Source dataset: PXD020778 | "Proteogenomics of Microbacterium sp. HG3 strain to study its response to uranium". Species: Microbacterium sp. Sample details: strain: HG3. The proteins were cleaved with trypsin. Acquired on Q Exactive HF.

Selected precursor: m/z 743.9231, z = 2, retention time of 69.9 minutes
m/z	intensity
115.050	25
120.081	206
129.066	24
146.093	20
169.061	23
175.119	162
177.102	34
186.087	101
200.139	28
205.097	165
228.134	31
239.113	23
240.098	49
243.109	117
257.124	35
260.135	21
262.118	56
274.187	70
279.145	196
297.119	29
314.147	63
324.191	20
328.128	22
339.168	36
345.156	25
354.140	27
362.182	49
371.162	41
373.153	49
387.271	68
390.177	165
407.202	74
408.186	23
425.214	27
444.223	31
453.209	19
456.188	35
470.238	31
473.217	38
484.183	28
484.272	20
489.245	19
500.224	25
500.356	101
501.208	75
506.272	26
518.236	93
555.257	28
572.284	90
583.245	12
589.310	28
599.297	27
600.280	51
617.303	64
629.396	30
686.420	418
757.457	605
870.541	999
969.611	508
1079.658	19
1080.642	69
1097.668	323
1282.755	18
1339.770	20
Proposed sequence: FGGQQVLAGEIIVR
Certainty: 0.99
Calculated mass: 1485.8304 Da
Precursor error: +0.9 ppm
Share of listed intensity explained: 83%
Cleavages seen: 13 of 13
Protein: 50S ribosomal protein L27 (rpmA, A0ACD4B9R4)
Observed mass: 1485.832 Da
Stretches of unproven order: none
Fragment matches: internal-GG 115.050, immonium F 120.081, internal-AG 129.066, y1 175.119, a2 177.102, internal-GQ 186.087, internal-QV-CO 200.139, b2 205.097, internal-QV 228.134, internal-GGQ 243.109, internal-QQ 257.124, b3 262.118, y2 274.187, internal-GQQ 314.147, a4 362.182, b4-NH3 373.153, y3 387.271, b4 390.177, b5-H2O 500.224, y4 500.356, b5-NH3 501.208, b5 518.236, a6 589.310, b6-H2O 599.297, b6-NH3 600.280, b6 617.303, y5 629.396, y6 686.420, y7 757.457, y8 870.541, y9 969.611, y10-H2O 1079.658, y10-NH3 1080.642, y10 1097.668, y12 1282.755, y13 1339.770